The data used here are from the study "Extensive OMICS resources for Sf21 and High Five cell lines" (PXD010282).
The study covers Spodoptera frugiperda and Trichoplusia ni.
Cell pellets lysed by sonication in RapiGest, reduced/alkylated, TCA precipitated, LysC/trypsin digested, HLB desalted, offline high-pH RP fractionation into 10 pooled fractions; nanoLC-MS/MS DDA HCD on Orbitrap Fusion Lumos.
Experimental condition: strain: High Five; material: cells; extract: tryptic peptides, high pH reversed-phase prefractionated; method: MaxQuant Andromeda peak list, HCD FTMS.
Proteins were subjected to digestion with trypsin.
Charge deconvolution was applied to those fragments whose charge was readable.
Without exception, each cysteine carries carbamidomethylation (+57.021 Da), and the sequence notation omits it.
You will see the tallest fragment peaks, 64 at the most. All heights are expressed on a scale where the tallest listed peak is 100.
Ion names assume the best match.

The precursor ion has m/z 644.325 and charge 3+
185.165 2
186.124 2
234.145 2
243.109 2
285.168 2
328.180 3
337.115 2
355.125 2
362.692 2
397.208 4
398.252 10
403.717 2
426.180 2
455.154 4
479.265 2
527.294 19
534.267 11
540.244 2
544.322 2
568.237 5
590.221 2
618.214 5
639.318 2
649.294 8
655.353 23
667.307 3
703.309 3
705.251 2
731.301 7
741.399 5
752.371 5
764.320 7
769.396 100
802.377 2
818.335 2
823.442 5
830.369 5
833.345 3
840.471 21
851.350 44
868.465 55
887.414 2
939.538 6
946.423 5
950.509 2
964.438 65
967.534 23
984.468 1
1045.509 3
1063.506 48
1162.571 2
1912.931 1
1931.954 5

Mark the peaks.
m/z 234.145: y2
m/z 243.109: int. QN
m/z 285.168: b2
m/z 328.180: b5^2+
m/z 397.208: y3
m/z 398.252: b3
m/z 426.180: y7^2+
m/z 455.154: int. SDDH
m/z 527.294: b4
m/z 534.267: y4
m/z 649.294: y5
m/z 655.353: b5
m/z 741.399: a6
m/z 752.371: b6-NH3
m/z 764.320: y6
m/z 769.396: b6
m/z 833.345: y7-H2O
m/z 840.471: a7
m/z 851.350: y7
m/z 868.465: b7
m/z 939.538: a8
m/z 946.423: y8-H2O
m/z 950.509: b8-NH3
m/z 964.438: y8
m/z 967.534: b8
m/z 1063.506: y9
m/z 1162.571: y10

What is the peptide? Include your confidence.
RQIEQNVVISDDHYSK
Chance of being right: 99%